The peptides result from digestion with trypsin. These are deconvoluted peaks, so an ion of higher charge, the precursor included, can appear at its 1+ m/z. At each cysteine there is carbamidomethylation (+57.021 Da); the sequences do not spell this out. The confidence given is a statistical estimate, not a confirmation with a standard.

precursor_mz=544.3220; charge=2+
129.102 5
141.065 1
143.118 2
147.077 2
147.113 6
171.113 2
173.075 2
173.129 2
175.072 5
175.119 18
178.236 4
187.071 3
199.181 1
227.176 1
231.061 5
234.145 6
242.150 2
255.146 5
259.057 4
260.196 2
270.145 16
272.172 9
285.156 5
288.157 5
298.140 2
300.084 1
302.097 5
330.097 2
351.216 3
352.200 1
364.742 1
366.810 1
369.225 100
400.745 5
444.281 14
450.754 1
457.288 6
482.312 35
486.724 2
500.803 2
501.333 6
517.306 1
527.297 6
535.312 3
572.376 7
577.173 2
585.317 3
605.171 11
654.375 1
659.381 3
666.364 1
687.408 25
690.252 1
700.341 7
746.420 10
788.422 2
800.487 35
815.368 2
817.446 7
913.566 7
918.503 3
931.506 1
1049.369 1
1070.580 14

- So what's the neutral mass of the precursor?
  1086.629 Da. Working: subtract the proton mass 1.00728 from the m/z, then multiply by 2.

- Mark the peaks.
  y1-H2O = 129.102, a2 = 147.077, y1 = 147.113, b2 = 175.072, y2 = 234.145, b3-H2O = 270.145, b3 = 288.157, y7^2+ = 400.745, y4 = 444.281, y8^2+ = 457.288, y9^2+ = 500.803, precursor-H2O^2+ = 535.312, y5 = 572.376, y6 = 687.408, y7 = 800.487, y8 = 913.566

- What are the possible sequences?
  SSILDKPLSK (prob. 0.99)

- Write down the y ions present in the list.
  y1, y2, y4, y5, y6, y7, y8 and y9.

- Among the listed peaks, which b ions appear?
  b2 and b3.

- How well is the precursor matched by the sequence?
  That is an error of +0.9 ppm, since the calculated m/z is 544.3215.